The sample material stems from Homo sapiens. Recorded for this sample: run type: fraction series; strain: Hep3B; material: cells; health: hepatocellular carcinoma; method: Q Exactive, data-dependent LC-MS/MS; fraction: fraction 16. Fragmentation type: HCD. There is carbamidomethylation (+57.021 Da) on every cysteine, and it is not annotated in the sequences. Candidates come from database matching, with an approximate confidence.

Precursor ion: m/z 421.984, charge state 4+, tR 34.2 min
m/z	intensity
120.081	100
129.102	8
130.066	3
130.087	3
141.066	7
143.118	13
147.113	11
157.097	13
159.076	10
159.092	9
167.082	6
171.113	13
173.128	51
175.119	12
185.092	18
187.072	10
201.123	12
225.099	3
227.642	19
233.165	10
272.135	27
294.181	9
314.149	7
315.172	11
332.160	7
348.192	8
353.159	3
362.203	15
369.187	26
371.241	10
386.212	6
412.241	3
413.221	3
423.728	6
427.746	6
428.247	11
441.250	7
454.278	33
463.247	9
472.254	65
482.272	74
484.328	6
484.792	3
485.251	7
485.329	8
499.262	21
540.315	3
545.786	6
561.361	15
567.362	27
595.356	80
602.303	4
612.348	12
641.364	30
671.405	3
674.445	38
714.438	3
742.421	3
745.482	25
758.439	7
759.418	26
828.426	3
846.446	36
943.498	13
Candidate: RDPILFPSFIHSQK
Estimated probability: 99%
Elemental formula: C79H121N21O20
Backbone bonds with an ion: 11 of 13
Species: Homo sapiens
Matched peaks: 147.113 y1 | 362.203 y3 | 499.262 y4 | 612.348 y5 | 759.418 y6 | 846.446 y7 | 423.728 y7²⁺ | 943.498 y8 | 472.254 y8²⁺ | 315.172 y8³⁺ | 545.786 y9²⁺ | 272.135 b2 | 369.187 b3 | 482.272 b4 | 595.356 b5 | 742.421 b6 | 129.102 y1-H2O | 130.087 y1-NH3 | 463.247 y8-H2O²⁺ | 454.278 a4 | 567.362 a5 | 157.097 PS-CO internal | 167.082 PS-H2O internal | 185.092 PS internal | 225.099 HS internal | 314.149 FPS-H2O internal | 332.160 FPS internal | 348.192 SFI internal | 353.159 HSQ internal | 485.251 SFIH internal | 120.081 imm. F